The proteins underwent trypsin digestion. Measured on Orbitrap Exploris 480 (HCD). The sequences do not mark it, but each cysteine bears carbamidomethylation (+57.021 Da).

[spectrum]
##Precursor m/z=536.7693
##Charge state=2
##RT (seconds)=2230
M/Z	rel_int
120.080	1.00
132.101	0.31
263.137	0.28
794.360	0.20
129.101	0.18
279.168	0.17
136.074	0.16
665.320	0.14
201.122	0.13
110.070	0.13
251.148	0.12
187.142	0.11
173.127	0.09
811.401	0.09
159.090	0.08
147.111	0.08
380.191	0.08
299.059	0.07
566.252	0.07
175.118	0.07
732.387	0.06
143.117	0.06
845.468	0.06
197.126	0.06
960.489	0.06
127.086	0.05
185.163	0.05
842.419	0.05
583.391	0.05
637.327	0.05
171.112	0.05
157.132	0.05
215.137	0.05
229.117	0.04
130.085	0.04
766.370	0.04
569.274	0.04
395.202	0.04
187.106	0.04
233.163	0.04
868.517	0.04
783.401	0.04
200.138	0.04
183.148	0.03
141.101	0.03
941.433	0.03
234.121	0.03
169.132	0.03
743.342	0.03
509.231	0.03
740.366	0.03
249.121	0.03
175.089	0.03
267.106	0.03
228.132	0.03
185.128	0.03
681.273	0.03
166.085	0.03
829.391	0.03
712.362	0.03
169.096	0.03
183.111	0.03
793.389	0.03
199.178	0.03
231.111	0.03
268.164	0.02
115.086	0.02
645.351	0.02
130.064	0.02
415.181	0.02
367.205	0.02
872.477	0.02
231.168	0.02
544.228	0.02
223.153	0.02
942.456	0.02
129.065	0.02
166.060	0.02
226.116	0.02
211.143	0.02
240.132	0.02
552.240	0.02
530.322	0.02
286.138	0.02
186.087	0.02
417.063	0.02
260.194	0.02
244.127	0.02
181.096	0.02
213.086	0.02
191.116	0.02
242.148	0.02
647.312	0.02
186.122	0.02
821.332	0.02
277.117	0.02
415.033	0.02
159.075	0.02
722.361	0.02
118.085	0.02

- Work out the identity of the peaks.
  120.080,immonium F
132.101,y(1)
794.360,b(7)
279.168,y(2)
665.320,b(6)
110.070,immonium H
251.148,b(2)
380.191,b(3)
566.252,b(5)
637.327,a(6)
766.370,a(7)
941.433,b(8)
509.231,b(4)
415.181,int EEGV
223.153,a(2)
286.138,int EGV
647.312,b(6)-H2O

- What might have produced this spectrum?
  1. LHEEGVEFL, confident

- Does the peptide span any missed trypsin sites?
  Zero missed sites.

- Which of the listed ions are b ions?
  b2, b3, b4, b5, b6, b7 and b8.